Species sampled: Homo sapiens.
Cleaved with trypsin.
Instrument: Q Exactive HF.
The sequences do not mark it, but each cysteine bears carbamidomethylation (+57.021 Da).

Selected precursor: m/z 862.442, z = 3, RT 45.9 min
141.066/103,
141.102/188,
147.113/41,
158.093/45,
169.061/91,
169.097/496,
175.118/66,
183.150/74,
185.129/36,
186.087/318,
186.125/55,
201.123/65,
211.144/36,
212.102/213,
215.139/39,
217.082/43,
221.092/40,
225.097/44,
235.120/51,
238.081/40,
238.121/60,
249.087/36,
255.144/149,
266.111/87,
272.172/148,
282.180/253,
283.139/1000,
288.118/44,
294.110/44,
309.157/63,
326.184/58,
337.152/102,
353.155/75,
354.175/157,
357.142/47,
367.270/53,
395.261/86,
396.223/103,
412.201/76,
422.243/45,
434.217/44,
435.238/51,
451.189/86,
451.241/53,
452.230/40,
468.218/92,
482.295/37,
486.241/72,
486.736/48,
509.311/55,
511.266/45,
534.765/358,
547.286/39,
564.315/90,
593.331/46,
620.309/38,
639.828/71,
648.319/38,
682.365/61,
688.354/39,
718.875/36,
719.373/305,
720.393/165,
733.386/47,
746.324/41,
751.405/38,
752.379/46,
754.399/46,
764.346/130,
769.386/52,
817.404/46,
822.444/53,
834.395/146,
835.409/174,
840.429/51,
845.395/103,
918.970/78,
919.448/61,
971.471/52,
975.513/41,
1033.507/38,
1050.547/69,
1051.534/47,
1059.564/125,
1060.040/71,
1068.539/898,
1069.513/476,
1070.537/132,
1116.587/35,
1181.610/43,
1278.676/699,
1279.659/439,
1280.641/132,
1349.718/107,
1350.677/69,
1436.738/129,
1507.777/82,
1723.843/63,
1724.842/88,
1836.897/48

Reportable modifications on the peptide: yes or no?
No, nothing to report.

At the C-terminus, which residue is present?
Arginine, written R.

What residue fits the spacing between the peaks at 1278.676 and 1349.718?
They sit 71.042 apart, and that matches alanine (A) (residue mass 71.037).

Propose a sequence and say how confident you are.
ANPANPAILSEASAPIPHDGNLYPR 99%

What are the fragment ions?
y1 = 175.12; y2 = 272.17; y3 = 435.24; y6 = 719.37; y7 = 834.40; y8 = 971.47; y8 2+ = 486.24; y9 = 1068.54; y9 2+ = 534.77; y10 = 1181.61; y11 = 1278.68; y11 2+ = 639.83; y12 = 1349.72; y13 = 1436.74; y13 2+ = 718.88; y14 = 1507.78; y14 2+ = 754.40; y16 = 1723.84; y17 = 1836.90; y17 2+ = 918.97; y18 2+ = 975.51; y20 2+ = 1059.56; y21 2+ = 1116.59; b2 = 186.09; b3 = 283.14; b4 = 354.18; b5 = 468.22; y20-H2O 2+ = 1050.55; b2-NH3 = 169.06; b3-NH3 = 266.11; b4-NH3 = 337.15; b5-NH3 = 451.19; a2 = 158.09; a3 = 255.14; a4 = 326.18; internal-PA-CO = 141.10; internal-PA = 169.10; internal-PI-CO = 183.15; internal-AI = 185.13; internal-LS = 201.12; internal-PI = 211.14; internal-NP = 212.10; internal-SE = 217.08; internal-PH = 235.12; internal-PAI = 282.18; internal-SEA = 288.12; internal-NPAI = 396.22; internal-PAILS = 482.30; internal-PANPAI = 564.32; y16 isotope = 1724.84

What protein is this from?
Syntenin-1 (SDCBP, O00560), residues 24 to 48.

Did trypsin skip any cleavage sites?
The peptide contains none.

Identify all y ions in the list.
y1, y2, y3, y6, y7, y8, y9, y10, y11, y12, y13, y14, y16, y17, y18, y20 and y21.

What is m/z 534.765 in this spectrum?
That peak, m/z 534.765, is y9 2+: the last 9 residues (PHDGNLYPR), charge 2+.